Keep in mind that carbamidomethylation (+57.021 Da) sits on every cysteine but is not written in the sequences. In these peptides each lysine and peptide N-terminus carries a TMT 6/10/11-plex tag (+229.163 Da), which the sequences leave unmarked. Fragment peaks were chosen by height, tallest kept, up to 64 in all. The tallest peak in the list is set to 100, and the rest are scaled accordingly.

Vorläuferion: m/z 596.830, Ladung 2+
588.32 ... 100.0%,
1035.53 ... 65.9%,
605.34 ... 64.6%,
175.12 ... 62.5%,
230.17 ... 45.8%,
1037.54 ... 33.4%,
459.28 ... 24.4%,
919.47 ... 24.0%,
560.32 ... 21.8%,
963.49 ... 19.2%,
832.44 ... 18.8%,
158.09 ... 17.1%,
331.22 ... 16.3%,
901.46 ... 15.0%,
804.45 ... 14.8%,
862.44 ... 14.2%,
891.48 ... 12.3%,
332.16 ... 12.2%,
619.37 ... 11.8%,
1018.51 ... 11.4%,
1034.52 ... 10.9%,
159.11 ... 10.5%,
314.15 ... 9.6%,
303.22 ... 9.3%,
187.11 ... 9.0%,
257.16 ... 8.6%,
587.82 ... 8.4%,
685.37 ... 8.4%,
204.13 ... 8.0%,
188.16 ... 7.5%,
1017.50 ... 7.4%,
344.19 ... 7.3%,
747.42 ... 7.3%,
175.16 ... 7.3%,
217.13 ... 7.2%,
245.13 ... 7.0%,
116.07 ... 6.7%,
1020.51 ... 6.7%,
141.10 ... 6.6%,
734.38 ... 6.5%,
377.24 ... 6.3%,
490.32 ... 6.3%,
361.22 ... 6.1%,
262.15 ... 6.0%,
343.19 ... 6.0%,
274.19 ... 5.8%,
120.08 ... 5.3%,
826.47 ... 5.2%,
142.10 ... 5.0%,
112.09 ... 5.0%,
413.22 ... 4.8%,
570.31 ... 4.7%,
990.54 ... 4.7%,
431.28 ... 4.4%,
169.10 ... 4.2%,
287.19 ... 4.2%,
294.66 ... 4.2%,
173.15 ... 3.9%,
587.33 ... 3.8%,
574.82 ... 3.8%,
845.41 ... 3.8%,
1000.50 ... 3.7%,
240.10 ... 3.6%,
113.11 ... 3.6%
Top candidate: TQEPFSVR (0.99)
PTMs: only the fixed ones
Calculated monoisotopic mass: 1191.6451 Da
Matched intensity: 69%
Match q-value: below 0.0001
Precursor neutral mass: 1191.645 Da
Order taken from the database: none
Labelled peaks: [(112.09, "imm(R-NH3)"), (120.08, "imm(F)"), (158.09, "y(1)-NH3"), (159.11, "SV-CO internal"), (169.10, "SV-H2O internal"), (175.12, "y(1)"), (187.11, "SV internal"), (217.13, "PF-CO internal"), (230.17, "whole tag"), (245.13, "PF internal"), (257.16, "y(2)-NH3"), (274.19, "y(2)"), (294.66, "y(5)-NH3^2+"), (303.22, "a(1)"), (314.15, "PFS-H2O internal"), (331.22, "b(1)"), (332.16, "PFS internal"), (344.19, "y(3)-NH3"), (361.22, "y(3)"), (431.28, "a(2)"), (459.28, "b(2)"), (560.32, "a(3)"), (570.31, "b(3)-H2O"), (587.33, "y(5)-H2O"), (587.82, "parent-H2O^2+"), (588.32, "b(3)"), (605.34, "y(5)"), (685.37, "b(4)"), (734.38, "y(6)"), (804.45, "a(5)"), (832.44, "b(5)"), (845.41, "y(7)-NH3"), (862.44, "y(7)"), (891.48, "a(6)"), (901.46, "b(6)-H2O"), (919.47, "b(6)")]

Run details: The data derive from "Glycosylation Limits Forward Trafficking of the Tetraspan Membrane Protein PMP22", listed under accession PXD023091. Taxon: Homo sapiens. Experimental condition: strain: HEK293; material: cell lysate; treatment: anti-myc co-immunoprecipitation (PMP22 bait); extract: anti-myc immunoprecipitate; method: TMT 6-plex, MudPIT LC-MS/MS. Peptides were produced with trypsin as the protease. Which fragmentation method? HCD.